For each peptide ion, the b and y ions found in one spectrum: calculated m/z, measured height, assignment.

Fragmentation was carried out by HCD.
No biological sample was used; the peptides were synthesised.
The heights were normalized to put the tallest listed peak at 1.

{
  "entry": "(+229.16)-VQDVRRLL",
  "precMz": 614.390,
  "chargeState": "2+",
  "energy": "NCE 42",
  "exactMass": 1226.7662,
  "mz": [572.324,656.457,329.239,492.301,401.287,548.843,671.393,457.297,328.732,414.250,827.494,899.542,132.102,771.484],
  "h": [1.00,0.32,0.26,0.22,0.21,0.19,0.13,0.11,0.07,0.06,0.06,0.06,0.04,0.04],
  "ion": ["b3","y5","b1","b6(2+)","y3","b7(2+)","b4","b2","y5(2+)","b5(2+)","b5","y7","y1","y6"]
}

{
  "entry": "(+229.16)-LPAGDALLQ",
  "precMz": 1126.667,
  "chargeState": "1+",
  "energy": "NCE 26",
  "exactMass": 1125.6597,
  "mz": [980.598,784.420,867.514,683.393,343.254,754.430,511.344,440.307,568.366],
  "h": [1.00,0.92,0.87,0.84,0.61,0.37,0.14,0.05,0.05],
  "ion": ["b8","y8","b7","b5","b1","b6","b3","b2","b4"]
}

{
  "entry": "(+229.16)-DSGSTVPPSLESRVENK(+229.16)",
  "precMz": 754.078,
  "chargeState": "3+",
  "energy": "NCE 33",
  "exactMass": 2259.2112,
  "mz": [677.330,776.399,742.917,481.285,1484.827,345.197,576.283,490.319,619.361,718.430,376.276,432.229,489.251,694.391,1387.774,958.518,961.563,771.902,885.957,1290.721,437.769,602.348,792.451,821.436,915.002,942.979,1057.536,1299.663,873.452,1090.605,1583.895],
  "h": [1.00,0.82,0.78,0.46,0.44,0.42,0.34,0.22,0.22,0.20,0.18,0.16,0.14,0.14,0.14,0.12,0.08,0.06,0.06,0.06,0.04,0.04,0.04,0.04,0.04,0.04,0.04,0.04,0.02,0.02,0.02],
  "ion": ["b5","b6","y11(2+)","y6(2+)","y11","b1","b4","y2","y3","y4","y1","b2","b3","y10(2+)","y10","y16(2+)","y6","b13(2+)","b15(2+)","y9","y5(2+)","y8(2+)","y12(2+)","b14(2+)","y15(2+)","b16(2+)","b9","b11","b7","y7","y12"]
}

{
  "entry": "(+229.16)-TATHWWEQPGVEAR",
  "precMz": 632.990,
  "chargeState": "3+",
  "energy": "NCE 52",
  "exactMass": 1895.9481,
  "mz": [503.303,402.255,331.218,175.119,246.156,640.362,628.341,531.289,320.684,375.199,413.724,756.400,885.442,474.267,1071.522],
  "h": [1.00,0.95,0.54,0.40,0.39,0.17,0.15,0.08,0.07,0.04,0.02,0.02,0.02,0.01,0.01],
  "ion": ["b3","b2","b1","y1","y2","b4","y6","y5","b4(2+)","y3","b5(2+)","y7","y8","y4","y9"]
}

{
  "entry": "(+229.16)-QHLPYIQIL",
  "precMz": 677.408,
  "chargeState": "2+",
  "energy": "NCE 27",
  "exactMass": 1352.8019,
  "mz": [555.319,611.861,608.372,491.290,434.748,981.572,868.488,746.445,1109.630,245.186,373.245,495.288,132.102,353.216],
  "h": [1.00,0.28,0.20,0.17,0.12,0.12,0.05,0.04,0.04,0.03,0.03,0.03,0.02,0.01],
  "ion": ["b7(2+)","b8(2+)","b3","b6(2+)","b5(2+)","b6","b5","y6","b7","y2","y3","b2","y1","b4(2+)"]
}

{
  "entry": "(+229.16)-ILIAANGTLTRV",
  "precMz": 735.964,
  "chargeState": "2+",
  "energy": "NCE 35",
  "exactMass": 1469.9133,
  "mz": [343.254,456.338,1128.674,902.505,569.422,1015.589,640.460,677.424,711.497,831.468,983.609,760.431,825.540,882.561,646.388,1096.693,375.235,488.319,274.187],
  "h": [1.00,0.90,0.77,0.55,0.48,0.46,0.34,0.24,0.23,0.21,0.15,0.12,0.12,0.11,0.08,0.06,0.05,0.05,0.04],
  "ion": ["b1","b2","y11","y9","b3","y10","b4","b11(2+)","b5","y8","b8","y7","b6","b7","y6","b9","y3","y4","y2"]
}

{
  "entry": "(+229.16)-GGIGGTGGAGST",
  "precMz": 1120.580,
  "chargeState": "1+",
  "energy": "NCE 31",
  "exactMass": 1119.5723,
  "mz": [457.297,514.319,344.213,672.388,571.340,786.431,287.192,857.468,729.409,914.489,1001.521,664.290,449.199,392.178,550.247,607.268,777.374,834.395,335.156],
  "h": [1.00,0.52,0.50,0.45,0.41,0.32,0.30,0.27,0.23,0.13,0.08,0.07,0.04,0.02,0.02,0.02,0.02,0.02,0.01],
  "ion": ["b3","b4","b2","b6","b5","b8","b1","b9","b7","b10","b11","y9","y6","y5","y7","y8","y10","y11","y4"]
}

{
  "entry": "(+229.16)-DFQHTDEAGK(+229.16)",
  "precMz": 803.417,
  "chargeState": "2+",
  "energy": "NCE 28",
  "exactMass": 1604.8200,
  "mz": [986.510,973.458,633.377,849.452,620.324,757.383,345.197,433.297,748.404,492.266,631.322,504.334,858.431,1102.500,1261.637],
  "h": [1.00,0.93,0.79,0.68,0.67,0.67,0.56,0.54,0.49,0.47,0.42,0.41,0.40,0.38,0.35],
  "ion": ["y7","b6","y4","y6","b3","b4","b1","y2","y5","b2","y9(2+)","y3","b5","b7","y9"]
}

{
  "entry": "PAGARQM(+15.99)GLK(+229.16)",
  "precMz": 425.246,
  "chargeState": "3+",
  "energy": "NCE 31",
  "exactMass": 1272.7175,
  "mz": [588.840,553.321,376.276,169.097,546.381,489.360,524.810,581.315,226.119,489.292,693.417],
  "h": [1.00,0.66,0.12,0.11,0.07,0.03,0.03,0.03,0.02,0.01,0.01],
  "ion": ["y9(2+)","y8(2+)","y1","b2","y3","y2","y7(2+)","b6","b3","y6(2+)","y4"]
}